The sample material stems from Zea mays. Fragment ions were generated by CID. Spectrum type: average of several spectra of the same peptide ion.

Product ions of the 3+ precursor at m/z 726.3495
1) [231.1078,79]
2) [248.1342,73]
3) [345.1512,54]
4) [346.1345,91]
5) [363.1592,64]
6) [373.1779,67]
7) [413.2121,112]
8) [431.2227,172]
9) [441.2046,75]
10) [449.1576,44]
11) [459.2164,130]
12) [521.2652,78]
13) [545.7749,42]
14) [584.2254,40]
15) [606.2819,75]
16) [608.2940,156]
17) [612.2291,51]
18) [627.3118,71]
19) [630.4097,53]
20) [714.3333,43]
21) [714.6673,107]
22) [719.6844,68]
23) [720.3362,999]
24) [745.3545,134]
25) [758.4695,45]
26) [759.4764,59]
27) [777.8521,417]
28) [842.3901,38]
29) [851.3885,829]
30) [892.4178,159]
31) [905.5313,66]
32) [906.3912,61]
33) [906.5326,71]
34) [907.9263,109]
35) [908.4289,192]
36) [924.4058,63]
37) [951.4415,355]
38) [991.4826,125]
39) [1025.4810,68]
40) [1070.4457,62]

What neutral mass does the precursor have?
With 1.00728 as the proton mass, (m/z − 1.00728) × 3 = 2176.027 Da.

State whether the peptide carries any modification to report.
No, none to report.

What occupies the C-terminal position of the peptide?
Lysine, symbol K.

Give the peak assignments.
521.27 (y4); 608.29 (y5); 745.35 (y6); 373.18 (y6²⁺); 892.42 (y7); 991.48 (y8); 545.77 (y9²⁺); 627.31 (y10²⁺); 720.34 (y12²⁺); 777.85 (y13²⁺); 851.39 (y14²⁺); 907.93 (y15²⁺); 951.44 (y16²⁺); 363.16 (b3); 924.41 (b8); 842.39 (y14-H2O²⁺); 345.15 (b3-H2O); 346.13 (b3-NH3); 459.22 (b4-NH3); 606.28 (b5-NH3); 906.39 (b8-H2O); 1070.45 (b9-NH3); 248.13 (a2); 449.16 (int. FDAD); 908.43 (y15²⁺ isotope)

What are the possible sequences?
QFSIFDADYVVFHSPYNK
Estimated confidence: very strong, 99%